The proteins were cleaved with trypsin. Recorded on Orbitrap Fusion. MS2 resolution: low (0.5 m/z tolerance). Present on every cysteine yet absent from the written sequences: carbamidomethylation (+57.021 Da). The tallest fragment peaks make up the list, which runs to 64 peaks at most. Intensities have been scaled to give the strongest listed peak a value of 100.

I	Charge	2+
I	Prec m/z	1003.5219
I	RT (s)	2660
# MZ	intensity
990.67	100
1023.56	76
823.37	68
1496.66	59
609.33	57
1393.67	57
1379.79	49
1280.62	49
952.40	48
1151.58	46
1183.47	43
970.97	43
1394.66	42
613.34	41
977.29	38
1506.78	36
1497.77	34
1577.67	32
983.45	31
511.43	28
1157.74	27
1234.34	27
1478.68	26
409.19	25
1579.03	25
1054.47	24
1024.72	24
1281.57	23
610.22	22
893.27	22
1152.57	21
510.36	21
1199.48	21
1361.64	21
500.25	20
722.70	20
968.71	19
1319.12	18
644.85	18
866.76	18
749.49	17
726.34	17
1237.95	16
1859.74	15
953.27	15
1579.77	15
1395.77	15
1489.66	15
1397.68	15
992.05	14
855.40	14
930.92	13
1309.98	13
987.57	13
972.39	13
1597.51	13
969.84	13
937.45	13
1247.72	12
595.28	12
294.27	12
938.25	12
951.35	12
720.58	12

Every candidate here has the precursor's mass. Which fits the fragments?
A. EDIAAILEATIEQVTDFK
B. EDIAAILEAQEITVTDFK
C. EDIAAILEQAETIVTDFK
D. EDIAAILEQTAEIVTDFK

Candidate C, EDIAAILEQAETIVTDFK.

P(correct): 99%
Interpreted peaks:
294.27	y2
409.19	y3
510.36	y4
609.33	y5
823.37	y7
952.40	y8
1023.56	y9
1151.58	y10
1280.62	y11
1393.67	y12
1506.78	y13
1577.67	y14
500.25	b5
613.34	b6
726.34	b7
855.40	b8
983.45	b9
1054.47	b10
1183.47	b11
1397.68	b13
1496.66	b14
1489.66	y13-NH3
595.28	b6-H2O
1478.68	b14-H2O
1579.77	b15-H2O
610.22	y5 iso1
953.27	y8 iso1
1024.72	y9 iso1
1152.57	y10 iso1
1281.57	y11 iso1
1394.66	y12 iso1
1497.77	b14 iso1